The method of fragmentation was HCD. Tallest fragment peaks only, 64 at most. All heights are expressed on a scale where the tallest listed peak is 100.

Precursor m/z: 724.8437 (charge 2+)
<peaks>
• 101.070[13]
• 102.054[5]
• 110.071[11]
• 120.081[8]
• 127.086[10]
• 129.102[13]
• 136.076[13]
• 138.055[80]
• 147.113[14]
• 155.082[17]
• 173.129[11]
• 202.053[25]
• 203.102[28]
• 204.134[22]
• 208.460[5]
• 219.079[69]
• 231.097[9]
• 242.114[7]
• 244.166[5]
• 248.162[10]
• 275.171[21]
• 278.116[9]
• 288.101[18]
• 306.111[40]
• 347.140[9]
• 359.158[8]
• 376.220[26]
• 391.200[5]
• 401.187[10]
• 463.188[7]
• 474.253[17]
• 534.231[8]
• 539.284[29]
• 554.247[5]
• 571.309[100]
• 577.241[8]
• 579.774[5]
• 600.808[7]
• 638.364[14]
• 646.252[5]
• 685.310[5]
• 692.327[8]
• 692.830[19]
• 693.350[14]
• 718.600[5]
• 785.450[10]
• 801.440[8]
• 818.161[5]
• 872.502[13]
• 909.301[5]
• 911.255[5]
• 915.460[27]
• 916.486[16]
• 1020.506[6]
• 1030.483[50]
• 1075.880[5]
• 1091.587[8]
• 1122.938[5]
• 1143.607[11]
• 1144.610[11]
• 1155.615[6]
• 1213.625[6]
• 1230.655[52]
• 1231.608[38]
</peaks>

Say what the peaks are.
129.102,y1-H2O
136.076,imm. Y
147.113,y1
155.082,b2-CH4SO
204.134,y2
219.079,b2
242.114,b3-CH4SO
275.171,y3
278.116,a3
288.101,b3-H2O
306.111,b3
376.220,y4
401.187,b4-H2O
463.188,internal-M[+15.9949]SLD
534.231,b5
539.284,y5
915.460,y9
1030.483,y10

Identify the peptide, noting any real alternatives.
AM[+15.9949]SLDGGYVYTAGK - firm

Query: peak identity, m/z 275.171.
At m/z 275.171 the ion is y3, which denotes the last 3 residues (AGK), charge 1+.

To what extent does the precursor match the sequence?
By calculation the m/z is 724.8399, which means an error of +5.2 ppm.

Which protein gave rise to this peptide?
Lactotransferrin (LTF, P02788), residues 410 to 423.